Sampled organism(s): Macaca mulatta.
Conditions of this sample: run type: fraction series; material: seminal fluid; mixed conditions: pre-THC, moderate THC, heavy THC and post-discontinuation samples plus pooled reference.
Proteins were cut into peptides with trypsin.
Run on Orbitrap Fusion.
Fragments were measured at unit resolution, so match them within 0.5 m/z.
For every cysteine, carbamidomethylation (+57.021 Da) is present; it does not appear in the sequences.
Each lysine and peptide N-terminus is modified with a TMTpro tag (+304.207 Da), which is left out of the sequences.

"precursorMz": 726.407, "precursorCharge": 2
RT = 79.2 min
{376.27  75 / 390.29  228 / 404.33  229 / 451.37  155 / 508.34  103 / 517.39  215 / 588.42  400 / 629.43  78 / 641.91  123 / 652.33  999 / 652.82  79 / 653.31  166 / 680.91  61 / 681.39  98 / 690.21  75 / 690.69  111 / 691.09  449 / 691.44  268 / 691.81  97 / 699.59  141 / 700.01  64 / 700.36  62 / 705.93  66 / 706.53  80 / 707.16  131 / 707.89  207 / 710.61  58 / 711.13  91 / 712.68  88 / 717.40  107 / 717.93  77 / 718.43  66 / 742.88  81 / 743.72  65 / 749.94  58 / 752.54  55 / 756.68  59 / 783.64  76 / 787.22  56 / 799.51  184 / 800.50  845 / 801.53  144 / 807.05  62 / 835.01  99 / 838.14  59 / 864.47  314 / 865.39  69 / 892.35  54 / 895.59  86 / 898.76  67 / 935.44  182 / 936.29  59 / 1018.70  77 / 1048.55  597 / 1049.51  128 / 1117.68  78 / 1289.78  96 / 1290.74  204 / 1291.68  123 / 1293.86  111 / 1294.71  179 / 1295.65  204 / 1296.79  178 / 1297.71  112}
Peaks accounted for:
ion	m/z
y5	652.33
y7 +PD	864.47
y8 +A	935.44
y9 +L	1048.55
b1 +V	404.33
b2 +L	517.39
b3 +A	588.42
b5 +PD	800.50
b7 +AF	1018.70
b8 +V	1117.68
a1	376.27
prec-H2O++	717.40
b5 M+1	801.53
y7 M+1	865.39
y8 M+1	936.29
y9 M+1	1049.51
Proposed sequence: VLAPDAFVCR
Confidence in the match: confident, 99%
Modifications: only the fixed ones; Chemical formula: C59[13C]7H107N15[15N]2O17S; Calculated mass: 1450.7927 Da; Share of listed intensity explained: 45%; Neutral mass: 1450.799 Da; Stretches of unproven order: P4-D5, A6-F7, C9-R10